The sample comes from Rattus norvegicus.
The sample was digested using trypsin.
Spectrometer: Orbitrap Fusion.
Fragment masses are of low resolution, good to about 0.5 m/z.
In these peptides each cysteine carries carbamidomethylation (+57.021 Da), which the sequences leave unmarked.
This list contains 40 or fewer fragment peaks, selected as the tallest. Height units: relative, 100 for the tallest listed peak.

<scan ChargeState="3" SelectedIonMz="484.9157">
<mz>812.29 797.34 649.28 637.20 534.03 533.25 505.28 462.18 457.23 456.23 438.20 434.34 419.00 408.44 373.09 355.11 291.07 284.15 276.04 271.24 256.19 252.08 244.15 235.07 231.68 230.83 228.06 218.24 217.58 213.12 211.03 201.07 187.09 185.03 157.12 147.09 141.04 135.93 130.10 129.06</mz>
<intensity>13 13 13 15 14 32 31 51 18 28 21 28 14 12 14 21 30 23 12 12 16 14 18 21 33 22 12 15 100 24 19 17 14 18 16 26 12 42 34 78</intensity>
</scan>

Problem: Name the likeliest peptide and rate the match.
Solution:
- ARPHAPDAAQFSGK (confident, 99%)

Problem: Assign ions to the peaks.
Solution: 129.06 is y1-18 | 147.09 is y1 | 187.09 is y2-17 | 211.03 is b2-17 | 228.06 is b2 | 231.68 is b4^2 | 291.07 is y3 | 355.11 is y7^2 | 373.09 is b7^2 | 438.20 is y4 | 462.18 is b4 | 505.28 is a5 | 533.25 is b5 | 637.20 is y6

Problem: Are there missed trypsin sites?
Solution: It has none.

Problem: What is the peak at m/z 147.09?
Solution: m/z 147.09 is assigned as y1, that is, the last residue (K), charge 1+.

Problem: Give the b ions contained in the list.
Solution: b2, b4, b5 and b7.

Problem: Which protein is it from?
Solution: SHC-transforming protein 3 (Shc3, O70143), residues 362 to 375.